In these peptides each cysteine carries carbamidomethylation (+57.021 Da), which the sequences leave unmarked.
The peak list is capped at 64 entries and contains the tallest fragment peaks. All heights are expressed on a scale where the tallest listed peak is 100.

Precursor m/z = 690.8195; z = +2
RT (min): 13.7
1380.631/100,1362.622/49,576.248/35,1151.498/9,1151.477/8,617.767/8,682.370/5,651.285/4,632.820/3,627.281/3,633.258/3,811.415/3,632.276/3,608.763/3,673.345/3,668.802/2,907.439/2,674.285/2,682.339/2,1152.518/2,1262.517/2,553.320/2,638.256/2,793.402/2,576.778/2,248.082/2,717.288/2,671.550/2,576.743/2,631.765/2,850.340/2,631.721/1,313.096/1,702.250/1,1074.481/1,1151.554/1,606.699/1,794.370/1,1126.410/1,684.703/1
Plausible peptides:
1. KTPY(+79.97)EEQLHR	90%
PTMs: phosphorylation on Y4 | Formula: C57H90N17O21P | Monoisotopic mass: 1379.6235 Da | Precursor error: +0.7 ppm | Backbone bonds with an ion: 4 of 9 | Neutral mass: 1379.624 Da | Stretches of unproven order: K1-T2, P3-Y4, Q7-R10
Identified fragments: 553.32 (y4) | 576.25 (y8 2+) | 617.77 (y9-H2O 2+) | 682.37 (y5) | 793.40 (y6-H2O) | 811.42 (y6) | 1151.50 (y8)

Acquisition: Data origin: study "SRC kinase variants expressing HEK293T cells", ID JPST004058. This one is from Homo sapiens. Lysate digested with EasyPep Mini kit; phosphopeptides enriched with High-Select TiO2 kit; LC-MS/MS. The sample: strain: HEK293T; material: cell lysate; extract: TiO2 phosphopeptide enrichment. Peptides were produced with trypsin as the protease.